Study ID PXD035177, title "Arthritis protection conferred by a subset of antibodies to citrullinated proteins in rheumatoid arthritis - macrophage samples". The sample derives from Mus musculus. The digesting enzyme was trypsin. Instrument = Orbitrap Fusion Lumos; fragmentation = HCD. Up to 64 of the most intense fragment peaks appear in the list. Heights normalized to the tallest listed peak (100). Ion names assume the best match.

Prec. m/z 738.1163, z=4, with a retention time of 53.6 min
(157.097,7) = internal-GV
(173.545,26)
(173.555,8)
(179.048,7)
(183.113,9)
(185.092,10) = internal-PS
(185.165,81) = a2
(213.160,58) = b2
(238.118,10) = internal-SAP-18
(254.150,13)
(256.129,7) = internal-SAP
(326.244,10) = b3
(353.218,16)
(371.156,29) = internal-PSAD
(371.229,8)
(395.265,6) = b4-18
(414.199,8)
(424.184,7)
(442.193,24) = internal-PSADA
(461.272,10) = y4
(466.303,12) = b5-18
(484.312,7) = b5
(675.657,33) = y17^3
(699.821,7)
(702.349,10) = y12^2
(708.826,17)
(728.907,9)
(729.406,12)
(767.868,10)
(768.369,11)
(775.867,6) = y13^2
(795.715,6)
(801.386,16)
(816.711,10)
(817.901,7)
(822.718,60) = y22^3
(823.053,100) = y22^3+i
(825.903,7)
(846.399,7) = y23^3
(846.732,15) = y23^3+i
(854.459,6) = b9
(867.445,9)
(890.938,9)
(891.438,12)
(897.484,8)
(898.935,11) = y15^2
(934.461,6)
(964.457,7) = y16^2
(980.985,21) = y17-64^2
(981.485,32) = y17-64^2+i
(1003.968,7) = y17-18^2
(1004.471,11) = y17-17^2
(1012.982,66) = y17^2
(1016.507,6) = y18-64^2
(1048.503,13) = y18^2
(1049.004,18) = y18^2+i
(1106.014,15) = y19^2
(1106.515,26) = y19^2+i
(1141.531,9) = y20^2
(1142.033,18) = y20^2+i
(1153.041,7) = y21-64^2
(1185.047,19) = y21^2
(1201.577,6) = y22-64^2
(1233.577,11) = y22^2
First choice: VIISAPSADAPMFVM[+15.9949]GVNHEKYDNSLK
Probability: 65%
Lower-ranked matches: VIISAPSADAPM[+15.9949]FVMGVNHEKYDNSLK (confidence 35%)
Precursor neutral mass: 2948.436 Da